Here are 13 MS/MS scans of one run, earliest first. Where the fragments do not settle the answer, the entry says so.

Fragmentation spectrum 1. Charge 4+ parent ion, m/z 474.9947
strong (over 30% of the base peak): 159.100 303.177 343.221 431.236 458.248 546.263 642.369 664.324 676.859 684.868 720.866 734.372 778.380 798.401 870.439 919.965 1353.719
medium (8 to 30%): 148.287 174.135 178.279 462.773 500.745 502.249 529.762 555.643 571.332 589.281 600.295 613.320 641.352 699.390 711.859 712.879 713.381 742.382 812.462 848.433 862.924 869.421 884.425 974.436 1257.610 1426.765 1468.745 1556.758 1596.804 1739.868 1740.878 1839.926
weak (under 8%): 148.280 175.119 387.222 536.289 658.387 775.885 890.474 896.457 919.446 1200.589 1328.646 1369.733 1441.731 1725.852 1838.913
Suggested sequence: REQDSPPM[Oxidation]KPGALDAIR (99%)
Formula: C79H133N25O27S; Theoretical neutral mass: 1895.9523 Da; Species: Mus musculus
Peak labels:
* 676.86 = z13 2+
* 546.26 = c4
* 870.44 = c16 2+
* 431.24 = c3
* 734.37 = z14 2+
* 159.10 = z1
* 778.38 = c14 2+
* 798.40 = z15 2+
* 303.18 = c2
* 642.37 = z6
* 343.22 = z3
* 720.87 = c13 2+
* 1353.72 = z13+H
* 458.25 = z4
* 664.32 = c12 2+
* 571.33 = z5
* 462.77 = z9 2+
* 862.92 = z16 2+
* 1468.75 = z14+H
* 600.30 = c10 2+
* 974.44 = c8
* 1740.88 = c16 iso1
* 174.14 = c1
* 1739.87 = c16
* 699.39 = z7
* 812.46 = y8
* 1596.80 = z15+H
* 175.12 = y1
* 1725.85 = z16+H
* 536.29 = z10 2+
* 658.39 = y6

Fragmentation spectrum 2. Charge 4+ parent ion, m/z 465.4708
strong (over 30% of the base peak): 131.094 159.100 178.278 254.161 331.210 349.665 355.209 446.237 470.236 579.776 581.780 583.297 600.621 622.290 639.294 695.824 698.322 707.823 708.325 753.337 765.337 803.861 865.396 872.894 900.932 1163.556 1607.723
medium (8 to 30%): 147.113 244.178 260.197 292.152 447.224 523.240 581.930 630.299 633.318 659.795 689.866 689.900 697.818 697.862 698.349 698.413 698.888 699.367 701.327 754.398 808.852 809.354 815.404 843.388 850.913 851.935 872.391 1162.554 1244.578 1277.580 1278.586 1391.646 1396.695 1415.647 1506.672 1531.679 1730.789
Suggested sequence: VHTDFTPSPYDHDSLK (99%)
Formula: C83H119N21O28; Theoretical neutral mass: 1857.8533 Da; Species: Mus musculus
Peak labels:
* 803.86 = z14 2+
* 708.33 = c12 2+ iso1
* 254.16 = c2
* 707.82 = c12 2+
* 446.24 = z4
* 695.82 = z12 2+
* 765.34 = c13 2+
* 470.24 = c4
* 622.29 = z11 2+
* 865.40 = c15 2+
* 331.21 = z3
* 131.09 = z1
* 639.29 = c11 2+
* 355.21 = c3
* 753.34 = z13 2+
* 583.30 = z5
* 698.32 = z6
* 581.78 = c10 2+
* 349.67 = z6 2+
* 1163.56 = c10 iso1
* 1607.72 = z14+H
* 292.15 = z5 2+
* 1162.55 = c10
* 809.35 = c14 2+ iso1
* 1278.59 = c11 iso1
* 523.24 = z9 2+
* 808.85 = c14 2+
* 1277.58 = c11
* 1244.58 = z11+H
* 815.40 = c7
* 147.11 = y1
* 581.93 = z15 3+
* 1391.65 = z12+H
* 244.18 = z2
* 872.39 = z15 2+
* 1506.67 = z13+H
* 260.20 = y2

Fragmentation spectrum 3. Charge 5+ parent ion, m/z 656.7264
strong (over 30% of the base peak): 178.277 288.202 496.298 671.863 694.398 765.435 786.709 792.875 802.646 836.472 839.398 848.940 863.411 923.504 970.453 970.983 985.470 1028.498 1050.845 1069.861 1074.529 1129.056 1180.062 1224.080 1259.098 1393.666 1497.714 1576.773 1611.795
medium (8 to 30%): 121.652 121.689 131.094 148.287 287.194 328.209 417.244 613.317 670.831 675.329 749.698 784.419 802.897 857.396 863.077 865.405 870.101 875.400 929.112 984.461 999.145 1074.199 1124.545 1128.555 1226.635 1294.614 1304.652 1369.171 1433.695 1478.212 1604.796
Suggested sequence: GRPAPTPAASQPPPQPEM[Oxidation]PDLSHLTEEERK (90%)
Formula: C140H223N41O48S; Theoretical neutral mass: 3278.5990 Da
Peak labels:
* 923.50 = c10
* 848.94 = c17 2+
* 1050.85 = c29 3+
* 792.88 = z13 2+
* 765.44 = c8
* 496.30 = c5
* 970.98 = c19 2+
* 863.41 = z23 3+ iso1
* 694.40 = c7
* 786.71 = z20 3+
* 1497.71 = c28 2+
* 288.20 = z2+H
* 1028.50 = c20 2+
* 836.47 = c9
* 1129.06 = c22 2+ iso1
* 671.86 = c14 2+
* 839.40 = z22 3+
* 287.19 = z2
* 929.11 = z25 3+
* 857.40 = z14 2+
* 670.83 = z11 2+
* 1226.64 = z10+H
* 613.32 = z10 2+
* 675.33 = z5+H
* 417.24 = z3+H
* 328.21 = c3
* 1128.56 = c22 2+
* 131.09 = z1
* 784.42 = c16 2+
* 863.08 = z23 3+

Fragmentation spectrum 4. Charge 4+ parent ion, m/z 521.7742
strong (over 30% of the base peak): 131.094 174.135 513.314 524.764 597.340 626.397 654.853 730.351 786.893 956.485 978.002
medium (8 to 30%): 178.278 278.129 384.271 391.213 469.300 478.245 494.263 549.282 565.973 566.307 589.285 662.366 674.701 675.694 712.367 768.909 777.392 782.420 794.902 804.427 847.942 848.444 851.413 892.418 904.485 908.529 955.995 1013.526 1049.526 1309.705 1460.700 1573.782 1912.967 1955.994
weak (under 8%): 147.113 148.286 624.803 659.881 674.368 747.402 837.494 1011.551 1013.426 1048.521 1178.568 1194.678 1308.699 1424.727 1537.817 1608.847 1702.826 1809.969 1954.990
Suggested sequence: RLPELNPAERDDLASIM[Oxidation]K (99%)
Formula: C88H150N26O30S; Theoretical neutral mass: 2083.0732 Da; Species: Mus musculus
Peak labels:
* 978.00 = c17 2+
* 524.76 = z9 2+
* 626.40 = c5
* 730.35 = z13 2+
* 956.49 = z17 2+
* 654.85 = c11 2+
* 174.14 = c1
* 513.31 = c4
* 597.34 = c10 2+
* 786.89 = z14 2+
* 131.09 = z1
* 777.39 = z7
* 1049.53 = z9+H
* 712.37 = c12 2+
* 662.37 = z6
* 804.43 = c14 2+
* 892.42 = z8
* 478.25 = z4
* 908.53 = c8
* 768.91 = c13 2+
* 589.29 = z10 2+
* 384.27 = c3
* 1460.70 = z13+H
* 904.49 = c16 2+
* 549.28 = z5
* 1912.97 = z17+H
* 851.41 = z15 2+
* 278.13 = z2
* 848.44 = c15 2+ iso1
* 494.26 = y4
* 1573.78 = z14+H
* 847.94 = c15 2+
* 391.21 = z3
* 147.11 = y1
* 1178.57 = z10+H
* 837.49 = c7
* 1954.99 = c17
* 1702.83 = z15+H
* 624.80 = z11 2+
* 1308.70 = c11
* 1048.52 = z9

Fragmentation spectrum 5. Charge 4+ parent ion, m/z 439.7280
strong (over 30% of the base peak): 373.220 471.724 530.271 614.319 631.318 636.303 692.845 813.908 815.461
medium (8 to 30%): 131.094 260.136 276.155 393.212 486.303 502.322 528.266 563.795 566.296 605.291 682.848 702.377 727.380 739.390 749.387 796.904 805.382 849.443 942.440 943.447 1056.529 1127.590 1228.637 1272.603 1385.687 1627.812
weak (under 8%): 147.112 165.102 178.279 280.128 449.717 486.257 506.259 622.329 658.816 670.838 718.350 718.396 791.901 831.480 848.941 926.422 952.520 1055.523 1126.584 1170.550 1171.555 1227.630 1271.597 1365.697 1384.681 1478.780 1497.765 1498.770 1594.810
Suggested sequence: FDLHTSSHLDTLLEK (99%)
Formula: C78H122N20O26; Theoretical neutral mass: 1754.8839 Da; Species: Mus musculus
Peak labels:
* 471.72 = c8 2+
* 815.46 = z7
* 530.27 = c4
* 813.91 = c14 2+
* 614.32 = z11 2+
* 692.85 = c12 2+
* 373.22 = z3
* 636.30 = c11 2+
* 631.32 = c5
* 486.30 = z4
* 563.80 = z10 2+
* 1228.64 = z11+H
* 702.38 = z6
* 528.27 = c9 2+
* 749.39 = c13 2+
* 260.14 = z2
* 502.32 = y4
* 131.09 = z1
* 805.38 = c7
* 1127.59 = z10+H
* 796.90 = z14 2+
* 276.16 = y2
* 942.44 = c8
* 1385.69 = c12 iso1
* 682.85 = z12 2+
* 1056.53 = c9 iso1
* 739.39 = z13 2+
* 1272.60 = c11 iso1
* 393.21 = c3
* 1171.56 = c10 iso1
* 1055.52 = c9
* 1170.55 = c10
* 280.13 = c2
* 1227.63 = z11
* 718.35 = c6
* 831.48 = y7
* 1271.60 = c11
* 1498.77 = c13 iso1
* 1384.68 = c12
* 952.52 = z8
* 1126.58 = z10
* 147.11 = y1
* 718.40 = y6
* 1497.77 = c13
* 165.10 = c1
* 1478.78 = z13+H
* 1365.70 = z12+H

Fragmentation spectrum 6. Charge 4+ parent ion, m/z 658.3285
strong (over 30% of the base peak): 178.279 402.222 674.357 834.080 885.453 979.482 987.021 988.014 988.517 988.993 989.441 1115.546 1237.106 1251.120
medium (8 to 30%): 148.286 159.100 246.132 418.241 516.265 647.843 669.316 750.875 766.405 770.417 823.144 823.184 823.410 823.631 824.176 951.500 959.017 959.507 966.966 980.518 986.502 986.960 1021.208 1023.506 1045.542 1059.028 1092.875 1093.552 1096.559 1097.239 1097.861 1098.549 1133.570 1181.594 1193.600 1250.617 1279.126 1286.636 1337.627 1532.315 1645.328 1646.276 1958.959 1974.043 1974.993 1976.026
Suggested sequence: NDLASRNPTFM[Oxidation]GLALHC[Carbamidomethyl]IANVGSR (90%)
Formula: C110H180N36O35S2; Theoretical neutral mass: 2629.2853 Da; Species: Mus musculus
Peak labels:
* 674.36 = c6
* 979.48 = z18 2+
* 402.22 = z4
* 1115.55 = c20 2+
* 885.45 = c8
* 1251.12 = z23 2+ iso1
* 1237.11 = c23 2+
* 834.08 = z23 3+
* 159.10 = z1
* 1337.63 = c12
* 1193.60 = c22 2+
* 986.50 = c9
* 647.84 = z12 2+
* 669.32 = c12 2+
* 823.41 = z15 2+
* 1958.96 = z18+H
* 1250.62 = z23 2+
* 1133.57 = c10
* 418.24 = y4
* 246.13 = z2
* 516.27 = z5
* 1181.59 = z11

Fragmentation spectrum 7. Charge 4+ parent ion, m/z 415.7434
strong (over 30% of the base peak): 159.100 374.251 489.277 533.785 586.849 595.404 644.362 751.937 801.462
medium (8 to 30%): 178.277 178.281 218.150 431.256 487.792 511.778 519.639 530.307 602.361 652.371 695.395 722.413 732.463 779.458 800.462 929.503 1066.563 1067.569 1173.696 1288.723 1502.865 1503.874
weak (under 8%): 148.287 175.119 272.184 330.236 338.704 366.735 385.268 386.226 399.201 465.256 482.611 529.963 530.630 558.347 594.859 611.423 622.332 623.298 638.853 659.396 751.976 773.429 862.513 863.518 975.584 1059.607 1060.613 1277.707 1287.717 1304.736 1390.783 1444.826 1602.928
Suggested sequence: SLRDLTPEHLPLLR (99%)
Formula: C74H126N22O21; Theoretical neutral mass: 1658.9468 Da; Species: Mus musculus
Peak labels:
* 533.79 = c9 2+
* 751.94 = c13 2+
* 374.25 = c3
* 595.40 = z5
* 644.36 = z11 2+
* 489.28 = c4
* 586.85 = z10 2+
* 159.10 = z1
* 530.31 = z9 2+
* 1288.72 = z11+H
* 602.36 = c5
* 722.41 = z12 2+
* 1173.70 = z10+H
* 800.46 = c7
* 929.50 = c8
* 1503.87 = c13 iso1
* 431.26 = z7 2+
* 218.15 = c2
* 1066.56 = c9
* 695.40 = c12 2+
* 1502.87 = c13
* 732.46 = z6
* 519.64 = z13 3+
* 611.42 = y5
* 272.18 = z2
* 1060.61 = z9+H
* 1444.83 = z12+H
* 465.26 = c8 2+
* 1287.72 = z11
* 385.27 = z3
* 366.74 = z6 2+
* 863.52 = z7+H iso1
* 862.51 = z7+H
* 175.12 = y1
* 1059.61 = z9
* 638.85 = c11 2+

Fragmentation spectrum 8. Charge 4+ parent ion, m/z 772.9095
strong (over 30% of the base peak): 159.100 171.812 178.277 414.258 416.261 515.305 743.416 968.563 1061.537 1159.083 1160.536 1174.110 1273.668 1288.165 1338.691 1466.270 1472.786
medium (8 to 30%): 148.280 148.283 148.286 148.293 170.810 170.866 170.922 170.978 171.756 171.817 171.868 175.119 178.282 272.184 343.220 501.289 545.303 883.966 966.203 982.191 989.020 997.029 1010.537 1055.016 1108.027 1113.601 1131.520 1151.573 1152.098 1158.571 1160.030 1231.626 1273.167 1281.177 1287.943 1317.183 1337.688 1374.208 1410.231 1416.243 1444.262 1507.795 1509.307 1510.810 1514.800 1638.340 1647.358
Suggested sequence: ELREQLAQQQVHVEMDVAKPDLTAALR (90%)
Formula: C132H222N40O43S; Theoretical neutral mass: 3087.6135 Da; Species: Mus musculus
Peak labels:
* 1338.69 = c23 2+
* 414.26 = z4
* 1466.27 = c26 2+
* 515.31 = z5
* 1174.11 = c20 2+
* 159.10 = z1
* 1061.54 = c18 2+
* 1288.17 = c22 2+
* 743.42 = z7
* 968.56 = z9
* 416.26 = c3
* 1273.67 = z23 2+ iso1
* 1113.60 = c9
* 545.30 = c4
* 989.02 = z18 2+
* 1337.69 = z24 2+
* 1273.17 = z23 2+
* 175.12 = y1
* 343.22 = z3
* 1231.63 = c21 2+
* 272.18 = z2
* 1374.21 = c24 2+

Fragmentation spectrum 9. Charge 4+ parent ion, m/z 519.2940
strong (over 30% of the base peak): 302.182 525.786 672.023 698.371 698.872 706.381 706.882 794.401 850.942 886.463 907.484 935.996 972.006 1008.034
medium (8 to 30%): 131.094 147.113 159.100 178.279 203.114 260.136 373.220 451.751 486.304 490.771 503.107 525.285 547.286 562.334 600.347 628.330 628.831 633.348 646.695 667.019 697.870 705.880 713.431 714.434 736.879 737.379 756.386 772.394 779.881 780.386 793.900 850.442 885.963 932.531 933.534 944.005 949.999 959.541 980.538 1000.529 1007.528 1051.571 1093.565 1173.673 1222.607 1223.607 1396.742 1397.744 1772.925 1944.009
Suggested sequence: LGFVAGVINRERIPTFER (60%)
Peak labels:
* 562.33 = c6
* 1173.67 = c11
* 451.75 = z7 2+
* 159.10 = z1

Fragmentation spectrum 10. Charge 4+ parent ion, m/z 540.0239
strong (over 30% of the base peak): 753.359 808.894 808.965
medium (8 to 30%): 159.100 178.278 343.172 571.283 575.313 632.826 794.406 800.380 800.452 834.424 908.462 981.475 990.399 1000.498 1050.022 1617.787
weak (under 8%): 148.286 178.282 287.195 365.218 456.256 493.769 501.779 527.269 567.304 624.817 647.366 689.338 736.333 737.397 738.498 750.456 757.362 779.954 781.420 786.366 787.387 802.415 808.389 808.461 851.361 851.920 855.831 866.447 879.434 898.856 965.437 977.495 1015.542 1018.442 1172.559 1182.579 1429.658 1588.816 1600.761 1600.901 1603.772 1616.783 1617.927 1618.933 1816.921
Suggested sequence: TSHLDLPEDFQEMGLLRR (99%)
Formula: C93H149N27O30S; Theoretical neutral mass: 2156.0684 Da; Species: Mus musculus
Peak labels:
* 343.17 = c3
* 1000.50 = c17 2+
* 159.10 = z1
* 908.46 = z15 2+
* 794.41 = z13 2+
* 571.28 = c5
* 689.34 = z11 2+
* 624.82 = z10 2+
* 456.26 = c4
* 1588.82 = z13+H
* 493.77 = z8 2+
* 851.92 = z14 2+
* 567.30 = z9 2+
* 1172.56 = c10
* 1816.92 = z15+H
* 781.42 = c7
* 365.22 = z6 2+
* 1429.66 = c12

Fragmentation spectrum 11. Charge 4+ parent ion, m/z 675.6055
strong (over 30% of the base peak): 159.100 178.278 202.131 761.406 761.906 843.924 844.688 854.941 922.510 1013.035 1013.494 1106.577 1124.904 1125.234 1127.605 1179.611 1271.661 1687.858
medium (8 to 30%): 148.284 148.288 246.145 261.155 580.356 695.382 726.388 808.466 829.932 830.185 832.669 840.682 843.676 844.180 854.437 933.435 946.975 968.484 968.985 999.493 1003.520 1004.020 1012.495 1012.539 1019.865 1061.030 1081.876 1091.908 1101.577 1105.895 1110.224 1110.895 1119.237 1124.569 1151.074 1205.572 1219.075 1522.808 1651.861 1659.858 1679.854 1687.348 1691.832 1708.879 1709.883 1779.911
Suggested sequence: LHIAQDINQENLQLFLGSYNGRR (90%)
Formula: C118H187N37O36; Theoretical neutral mass: 2698.3939 Da; Species: Mus musculus
Peak labels:
* 761.91 = z13 2+ iso1
* 1179.61 = c10
* 922.51 = c8
* 761.41 = z13 2+
* 159.10 = z1
* 1271.66 = c22 2+
* 1004.02 = z17 2+ iso1
* 946.98 = z16 2+
* 580.36 = c5
* 1522.81 = z13+H
* 808.47 = c7
* 695.38 = c6
* 1061.03 = z18 2+
* 1003.52 = z17 2+
* 1779.91 = z15+H
* 1651.86 = z14+H

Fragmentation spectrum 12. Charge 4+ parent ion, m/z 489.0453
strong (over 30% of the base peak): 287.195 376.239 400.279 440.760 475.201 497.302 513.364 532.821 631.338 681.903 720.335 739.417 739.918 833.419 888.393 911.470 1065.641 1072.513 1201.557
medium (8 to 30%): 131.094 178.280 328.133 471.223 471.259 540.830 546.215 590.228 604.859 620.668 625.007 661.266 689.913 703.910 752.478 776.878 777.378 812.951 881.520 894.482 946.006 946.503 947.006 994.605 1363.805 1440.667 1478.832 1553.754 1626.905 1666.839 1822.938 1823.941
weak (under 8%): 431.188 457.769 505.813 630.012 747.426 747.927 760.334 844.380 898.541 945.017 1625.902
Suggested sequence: NLQNLLILTAIKADRTR (60%)
Peak labels:
* 898.54 = c16 2+
* 457.77 = z8 2+

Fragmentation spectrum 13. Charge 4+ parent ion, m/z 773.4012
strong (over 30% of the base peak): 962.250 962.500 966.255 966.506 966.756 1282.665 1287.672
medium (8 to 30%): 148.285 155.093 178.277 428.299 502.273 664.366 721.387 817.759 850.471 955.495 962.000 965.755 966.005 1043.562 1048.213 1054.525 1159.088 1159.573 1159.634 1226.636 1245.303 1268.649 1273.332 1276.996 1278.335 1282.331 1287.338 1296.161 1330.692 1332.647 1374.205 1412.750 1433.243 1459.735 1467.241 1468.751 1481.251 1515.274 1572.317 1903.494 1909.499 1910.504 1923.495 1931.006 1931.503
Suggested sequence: RDVNNFDQDFTREEPILTLVDEAIIK (60%)
Peak labels:
* 1332.65 = c22 2+
* 428.30 = z4
* 1459.74 = z25 2+
* 1481.25 = c25 2+
* 502.27 = c4
* 1043.56 = z18 2+

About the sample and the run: Sample origin: Mus musculus. Cross-linking mass spectrometry of mouse hippocampal synaptosomes cross-linked with DSSO to map synaptic protein complexes. Three biologically independent replicates were analysed, each fractionated by strong cation exchange. Sample details: material: hippocampal synaptosomes; treatment: DSSO cross-linking. Digestion was done with trypsin. The instrument was LTQ Orbitrap, and the fragmentation method was ETD.